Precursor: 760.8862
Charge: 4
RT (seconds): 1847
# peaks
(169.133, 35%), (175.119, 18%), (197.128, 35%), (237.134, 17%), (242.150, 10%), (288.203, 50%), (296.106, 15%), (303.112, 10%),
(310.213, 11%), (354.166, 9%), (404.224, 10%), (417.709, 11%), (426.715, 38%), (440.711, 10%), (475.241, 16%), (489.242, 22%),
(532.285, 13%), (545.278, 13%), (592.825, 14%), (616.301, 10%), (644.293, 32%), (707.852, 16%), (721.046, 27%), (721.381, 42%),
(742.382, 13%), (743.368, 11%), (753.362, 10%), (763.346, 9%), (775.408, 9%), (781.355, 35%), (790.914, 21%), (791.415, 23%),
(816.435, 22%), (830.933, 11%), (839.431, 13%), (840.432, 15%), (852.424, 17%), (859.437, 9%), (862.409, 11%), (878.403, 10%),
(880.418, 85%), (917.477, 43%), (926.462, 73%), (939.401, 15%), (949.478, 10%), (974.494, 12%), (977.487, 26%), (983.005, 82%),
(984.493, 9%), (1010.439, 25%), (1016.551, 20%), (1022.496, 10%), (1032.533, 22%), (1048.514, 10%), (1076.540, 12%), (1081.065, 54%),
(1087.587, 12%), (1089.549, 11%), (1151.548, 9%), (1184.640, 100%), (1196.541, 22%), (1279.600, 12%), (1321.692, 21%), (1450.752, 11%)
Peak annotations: y1 +R (175.119) | y3 +TQ (404.224) | y4 +Q (532.285) | y7 +GNL (816.435) | y8 +T (917.477) | y9 +V (1016.551) | y10 +A (1087.587) | y11 +P (1184.640) | y11++ (592.825) | y12 +H (1321.692) | y13 +E (1450.752) | y14++ +V (775.408) | y15++ +Q (839.431) | y16++ +C(pam) (926.462) | y17++ +I (983.005) | y18++ +V (1032.533) | y19++ +P (1081.065) | y19+++ (721.046) | b2 +VH (237.134) | b7 (781.355) | b8 +V (880.418) | b8++ (440.711) | b9++ +P (489.242) | b10 +V (1076.540) | b20+++ (742.382) | y15-NH3++ (830.933) | y17-NH3++ (974.494) | b7-H2O (763.346) | b8-H2O (862.409) | a8 (852.424) | int. VP-CO (169.133) | int. VP (197.128) | int. LQ (242.150) | int. C(pam)Q (303.112) | int. PVI (310.213) | y19+++ iso1 (721.381)
What it could be: {"VHKEDDGVPVIC(pam)QVEHPAVTGNLQTQR": "fairly confident, 90%"}
Mods: propionamide on C12
Elemental formula: C129H210N40O43S
Bonds covered: 18 of 26
Neutral mass: 3039.516 Da

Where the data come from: The origin of the sample is Homo sapiens. The sample: strain: HEK-293T; material: cells; genotype: Flag empty vector; treatment: anti-Flag immunoprecipitation; time: 48 h after transfection; extract: Flag M2-agarose pull-down, SDS-PAGE. Cleavage enzyme: trypsin. Precursors were fragmented using HCD; instrument: Orbitrap Fusion Lumos.